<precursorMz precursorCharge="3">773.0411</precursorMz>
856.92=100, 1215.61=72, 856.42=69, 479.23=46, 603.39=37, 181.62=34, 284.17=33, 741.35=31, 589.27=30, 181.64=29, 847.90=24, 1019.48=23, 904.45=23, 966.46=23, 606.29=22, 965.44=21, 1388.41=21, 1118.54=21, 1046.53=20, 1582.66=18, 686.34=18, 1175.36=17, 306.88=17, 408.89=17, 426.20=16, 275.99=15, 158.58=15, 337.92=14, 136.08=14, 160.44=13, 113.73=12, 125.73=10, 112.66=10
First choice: ASNYGLPSGPSAPVDAFSSIDHK, probability 0.90
Modifications: none
Theoretical neutral mass: 2316.1022 Da
Mass error: -0.3 ppm
Intensity explained: 52%
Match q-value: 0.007
Interpreted peaks:
284.17 → y2
686.34 → y6
904.45 → y8
1019.48 → y9
1118.54 → y10
1215.61 → y11
856.42 → y17++
606.29 → b6
847.90 → y17-NH3++
589.27 → b6-NH3
426.20 → internal PSGPS
136.08 → Y immonium
856.92 → y17++ iso1

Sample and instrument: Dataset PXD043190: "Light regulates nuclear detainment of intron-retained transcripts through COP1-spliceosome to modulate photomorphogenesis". The sample originates from Arabidopsis thaliana. The sample: genotype: DCS3 overexpression (HA tag); treatment: immunoprecipitation bait DCS3 (HA tag). Enzyme: trypsin. Data were collected with HCD fragmentation on Orbitrap Fusion.